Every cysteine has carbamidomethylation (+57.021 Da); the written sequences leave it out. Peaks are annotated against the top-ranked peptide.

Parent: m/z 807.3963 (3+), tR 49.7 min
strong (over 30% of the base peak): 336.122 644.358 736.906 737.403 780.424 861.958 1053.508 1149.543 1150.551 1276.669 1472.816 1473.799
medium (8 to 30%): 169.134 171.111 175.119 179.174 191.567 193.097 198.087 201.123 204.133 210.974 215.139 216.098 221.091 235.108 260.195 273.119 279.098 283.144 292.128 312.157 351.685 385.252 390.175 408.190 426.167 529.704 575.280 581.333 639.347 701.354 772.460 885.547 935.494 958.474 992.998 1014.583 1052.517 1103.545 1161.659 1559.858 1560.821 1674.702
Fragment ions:
193.097  int. GY-CO
198.087  b3-H2O
215.139  int. TI
216.098  b3
221.091  int. GY
260.195  y2
273.119  b4
279.098  int. YD
292.128  int. AGY
312.157  int. PVD
336.122  int. GYD
426.167  int. YDF
581.333  y10^2+
644.358  y6
701.354  int. PVDFEL
736.906  y13^2+
737.403  y13^2+ 13C
772.460  y7
780.424  y14^2+
861.958  y15^2+
885.547  y8
935.494  y16^2+
992.998  y17^2+
1014.583  y9
1161.659  y10
1276.669  y11
1472.816  y13
1559.858  y14
Top hit: GSAGYDFYSPVDFELKPGETIK
Est. probability: 0.99
Molecular formula: C112H162N24O36 | Precursor mass error: +3.6 ppm | Share of listed intensity explained: 61% | Cleavages seen: 14 of 21 | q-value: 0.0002 | Source protein: dUTP diphosphatase (dut, B0MH86) | Protein positions: 47-68 | Measured neutral mass: 2419.167 Da | Order not fixed by the main ion series: G1-A3, P10-V11, P17-T20, I21-K22

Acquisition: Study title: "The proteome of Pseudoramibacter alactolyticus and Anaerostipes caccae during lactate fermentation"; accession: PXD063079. Organisms in this study: Anaerostipes caccae and Pseudoramibacter alactolyticus. The sample: material: cells; time: mid-exponential phase. Protease for the digest: trypsin. These are HCD spectra acquired on Q Exactive.